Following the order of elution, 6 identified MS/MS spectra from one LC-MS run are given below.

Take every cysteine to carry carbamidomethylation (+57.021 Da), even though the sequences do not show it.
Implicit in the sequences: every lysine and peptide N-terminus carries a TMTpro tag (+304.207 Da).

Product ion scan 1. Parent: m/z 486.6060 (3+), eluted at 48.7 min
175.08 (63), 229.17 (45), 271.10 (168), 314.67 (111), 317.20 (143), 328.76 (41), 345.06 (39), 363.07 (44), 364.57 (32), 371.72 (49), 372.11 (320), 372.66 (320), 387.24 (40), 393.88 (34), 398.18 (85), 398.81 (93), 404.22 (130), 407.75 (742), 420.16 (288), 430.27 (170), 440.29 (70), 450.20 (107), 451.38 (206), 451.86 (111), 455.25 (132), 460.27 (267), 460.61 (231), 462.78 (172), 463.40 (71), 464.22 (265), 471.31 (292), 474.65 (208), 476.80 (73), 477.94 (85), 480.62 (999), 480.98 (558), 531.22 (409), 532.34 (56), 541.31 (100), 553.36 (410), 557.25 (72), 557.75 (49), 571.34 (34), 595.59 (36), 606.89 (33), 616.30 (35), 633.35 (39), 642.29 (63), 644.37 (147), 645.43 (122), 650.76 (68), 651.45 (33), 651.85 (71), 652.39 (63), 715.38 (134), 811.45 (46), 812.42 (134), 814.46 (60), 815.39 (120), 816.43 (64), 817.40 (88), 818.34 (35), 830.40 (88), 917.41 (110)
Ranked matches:
  VHSDALGEVAR [99%]
What each peak is:
* 175.08 = y1
* 345.06 = y3
* 531.22 = y5
* 644.37 = y6
* 715.38 = y7
* 830.40 = y8
* 917.41 = y9
* 404.22 = b1
* 541.31 = b2
* 271.10 = b2 2+
* 314.67 = b3 2+
* 372.66 = b4 2+
* 814.46 = b5
* 407.75 = b5 2+
* 464.22 = b6 2+
* 557.25 = b8 2+
* 606.89 = b9 2+
* 642.29 = b10 2+
* 812.42 = y8-H2O
* 450.20 = y9-H2O 2+
* 398.81 = b5-H2O 2+
* 455.25 = b6-H2O 2+
* 633.35 = b10-H2O 2+
* 480.62 = parent-H2O 3+
* 532.34 = y5 isotope

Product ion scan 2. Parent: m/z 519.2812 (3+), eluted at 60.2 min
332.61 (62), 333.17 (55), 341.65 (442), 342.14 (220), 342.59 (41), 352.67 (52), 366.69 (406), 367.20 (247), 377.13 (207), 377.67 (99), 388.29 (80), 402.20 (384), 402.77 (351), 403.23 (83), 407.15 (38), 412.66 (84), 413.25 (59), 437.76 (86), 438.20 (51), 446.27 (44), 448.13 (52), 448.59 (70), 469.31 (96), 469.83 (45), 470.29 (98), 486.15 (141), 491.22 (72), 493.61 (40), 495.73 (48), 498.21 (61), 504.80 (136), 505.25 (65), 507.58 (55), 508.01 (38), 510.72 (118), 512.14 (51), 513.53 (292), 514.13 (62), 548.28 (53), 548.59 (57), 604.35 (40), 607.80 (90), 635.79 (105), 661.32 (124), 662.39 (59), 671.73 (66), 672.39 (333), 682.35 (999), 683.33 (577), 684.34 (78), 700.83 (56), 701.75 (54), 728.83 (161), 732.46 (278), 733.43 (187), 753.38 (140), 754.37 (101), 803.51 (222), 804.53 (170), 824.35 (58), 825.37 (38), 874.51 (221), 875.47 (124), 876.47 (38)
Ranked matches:
  WLGAAAPDHTGR [99%]
What each peak is:
* 333.17 = y3
* 470.29 = y4
* 682.35 = y6
* 341.65 = y6 2+
* 753.38 = y7
* 377.13 = y7 2+
* 824.35 = y8
* 412.66 = y8 2+
* 491.22 = b1
* 604.35 = b2
* 661.32 = b3
* 732.46 = b4
* 366.69 = b4 2+
* 803.51 = b5
* 874.51 = b6
* 437.76 = b6 2+
* 486.15 = b7 2+
* 513.53 = parent-H2O 3+
* 662.39 = b3 isotope
* 683.33 = y6 isotope
* 825.37 = y8 isotope
* 875.47 = b6 isotope

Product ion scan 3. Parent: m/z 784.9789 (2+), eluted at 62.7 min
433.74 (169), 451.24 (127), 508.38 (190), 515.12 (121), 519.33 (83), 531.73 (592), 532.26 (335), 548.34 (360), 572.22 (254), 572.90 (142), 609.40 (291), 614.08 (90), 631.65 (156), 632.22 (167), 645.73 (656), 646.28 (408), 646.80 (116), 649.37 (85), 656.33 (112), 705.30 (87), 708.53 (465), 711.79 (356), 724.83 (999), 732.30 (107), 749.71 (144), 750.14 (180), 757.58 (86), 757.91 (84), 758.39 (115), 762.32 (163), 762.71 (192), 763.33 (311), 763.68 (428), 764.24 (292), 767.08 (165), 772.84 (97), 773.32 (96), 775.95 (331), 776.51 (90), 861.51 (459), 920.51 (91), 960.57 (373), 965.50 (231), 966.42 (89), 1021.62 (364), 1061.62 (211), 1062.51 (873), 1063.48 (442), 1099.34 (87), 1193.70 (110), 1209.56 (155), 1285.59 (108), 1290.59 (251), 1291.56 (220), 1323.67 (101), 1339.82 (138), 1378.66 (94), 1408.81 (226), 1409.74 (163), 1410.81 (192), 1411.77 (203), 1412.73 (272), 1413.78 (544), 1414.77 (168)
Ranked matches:
  AGDTLVVTGK [99%]
What each peak is:
* 451.24 = y1
* 508.38 = y2
* 609.40 = y3
* 708.53 = y4
* 920.51 = y6
* 1021.62 = y7
* 1193.70 = y9
* 548.34 = b3
* 649.37 = b4
* 762.32 = b5
* 861.51 = b6
* 960.57 = b7
* 1061.62 = b8
* 775.95 = parent-H2O 2+

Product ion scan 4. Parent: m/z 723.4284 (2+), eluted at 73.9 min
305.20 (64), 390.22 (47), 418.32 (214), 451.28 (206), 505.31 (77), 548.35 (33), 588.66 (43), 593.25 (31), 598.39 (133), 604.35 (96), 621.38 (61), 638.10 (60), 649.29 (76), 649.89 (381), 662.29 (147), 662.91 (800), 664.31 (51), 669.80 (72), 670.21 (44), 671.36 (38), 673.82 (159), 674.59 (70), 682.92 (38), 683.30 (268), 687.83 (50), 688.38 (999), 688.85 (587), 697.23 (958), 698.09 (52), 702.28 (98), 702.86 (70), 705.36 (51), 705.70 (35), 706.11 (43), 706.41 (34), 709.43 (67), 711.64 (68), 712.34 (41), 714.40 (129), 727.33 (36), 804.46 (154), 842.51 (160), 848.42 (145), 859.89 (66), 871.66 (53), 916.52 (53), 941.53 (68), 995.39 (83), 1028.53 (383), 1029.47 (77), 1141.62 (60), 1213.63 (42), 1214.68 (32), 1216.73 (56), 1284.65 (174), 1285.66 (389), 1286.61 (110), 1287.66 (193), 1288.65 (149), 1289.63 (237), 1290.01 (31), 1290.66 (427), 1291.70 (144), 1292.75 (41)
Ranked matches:
  LSVDEFK [90%]
What each peak is:
* 451.28 = y1
* 598.39 = y2
* 727.33 = y3
* 842.51 = y4
* 941.53 = y5
* 1028.53 = y6
* 418.32 = b1
* 505.31 = b2
* 604.35 = b3
* 848.42 = b5
* 995.39 = b6
* 709.43 = y3-H2O
* 390.22 = a1
* 714.40 = parent-H2O 2+
* 1029.47 = y6 isotope

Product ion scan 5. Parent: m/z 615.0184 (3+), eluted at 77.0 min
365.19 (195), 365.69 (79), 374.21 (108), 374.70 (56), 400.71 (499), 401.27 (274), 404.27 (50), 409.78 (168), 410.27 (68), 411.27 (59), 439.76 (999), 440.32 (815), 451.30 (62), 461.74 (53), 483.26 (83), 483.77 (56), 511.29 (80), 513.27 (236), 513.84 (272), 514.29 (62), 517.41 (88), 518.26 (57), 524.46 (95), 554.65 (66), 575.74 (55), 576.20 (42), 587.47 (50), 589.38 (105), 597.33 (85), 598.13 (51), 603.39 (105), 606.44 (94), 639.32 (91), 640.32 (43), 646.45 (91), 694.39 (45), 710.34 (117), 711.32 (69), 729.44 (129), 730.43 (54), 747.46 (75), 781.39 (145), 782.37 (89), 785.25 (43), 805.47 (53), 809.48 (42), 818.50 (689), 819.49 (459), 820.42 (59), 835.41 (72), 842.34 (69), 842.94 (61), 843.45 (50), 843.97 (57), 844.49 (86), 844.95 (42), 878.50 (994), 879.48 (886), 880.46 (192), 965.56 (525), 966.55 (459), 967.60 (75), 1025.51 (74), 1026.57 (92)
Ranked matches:
  VIETAFPAADIHVR [99%]
What each peak is:
* 524.46 = y4
* 639.32 = y5
* 710.34 = y6
* 781.39 = y7
* 878.50 = y8
* 439.76 = y8 2+
* 1025.51 = y9
* 513.27 = y9 2+
* 404.27 = b1
* 517.41 = b2
* 646.45 = b3
* 747.46 = b4
* 374.21 = b4 2+
* 818.50 = b5
* 409.78 = b5 2+
* 965.56 = b6
* 483.26 = b6 2+
* 729.44 = b4-H2O
* 640.32 = y5 isotope
* 711.32 = y6 isotope
* 730.43 = b4-H2O isotope
* 782.37 = y7 isotope
* 819.49 = b5 isotope

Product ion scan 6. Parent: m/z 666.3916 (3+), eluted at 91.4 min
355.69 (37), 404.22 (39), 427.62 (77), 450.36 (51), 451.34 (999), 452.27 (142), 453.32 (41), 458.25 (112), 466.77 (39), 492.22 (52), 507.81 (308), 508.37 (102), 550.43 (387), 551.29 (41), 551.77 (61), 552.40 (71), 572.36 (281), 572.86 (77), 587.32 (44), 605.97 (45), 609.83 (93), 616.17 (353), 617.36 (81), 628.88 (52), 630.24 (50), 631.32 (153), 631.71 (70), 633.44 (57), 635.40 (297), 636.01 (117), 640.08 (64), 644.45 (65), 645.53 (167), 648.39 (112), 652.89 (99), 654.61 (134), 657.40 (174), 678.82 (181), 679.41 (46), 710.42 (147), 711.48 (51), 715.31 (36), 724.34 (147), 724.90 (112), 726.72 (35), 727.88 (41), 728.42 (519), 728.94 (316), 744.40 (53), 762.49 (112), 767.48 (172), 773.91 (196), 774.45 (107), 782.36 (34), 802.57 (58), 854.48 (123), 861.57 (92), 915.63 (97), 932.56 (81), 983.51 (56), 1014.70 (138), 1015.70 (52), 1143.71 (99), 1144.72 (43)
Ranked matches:
  VLLGDLVESGCVK [99%]
What each peak is:
* 451.34 = y1
* 550.43 = y2
* 710.42 = y3
* 355.69 = y3 2+
* 767.48 = y4
* 854.48 = y5
* 983.51 = y6
* 492.22 = y6 2+
* 404.22 = b1
* 802.57 = b5
* 915.63 = b6
* 458.25 = b6 2+
* 1014.70 = b7
* 507.81 = b7 2+
* 1143.71 = b8
* 572.36 = b8 2+
* 616.17 = b9 2+
* 644.45 = b10 2+
* 724.34 = b11 2+
* 773.91 = b12 2+
* 635.40 = b10-H2O 2+
* 452.27 = y1 isotope
* 551.29 = y2 isotope
* 711.48 = y3 isotope
* 1015.70 = b7 isotope
* 1144.72 = b8 isotope

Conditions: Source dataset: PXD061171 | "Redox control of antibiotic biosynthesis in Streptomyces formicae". The sample material stems from Streptomyces formicae. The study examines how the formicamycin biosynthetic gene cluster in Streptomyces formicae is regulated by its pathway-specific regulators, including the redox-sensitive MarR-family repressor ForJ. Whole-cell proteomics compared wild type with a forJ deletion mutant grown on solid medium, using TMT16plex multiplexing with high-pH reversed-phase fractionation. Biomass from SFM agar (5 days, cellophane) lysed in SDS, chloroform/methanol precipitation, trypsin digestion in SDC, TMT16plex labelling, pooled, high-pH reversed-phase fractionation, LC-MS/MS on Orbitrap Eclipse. The peptides come from proteins digested with trypsin. For these measurements the instrument was Orbitrap Eclipse and fragmentation was done by CID. Low-resolution MS/MS; allow 0.5 m/z on fragment masses.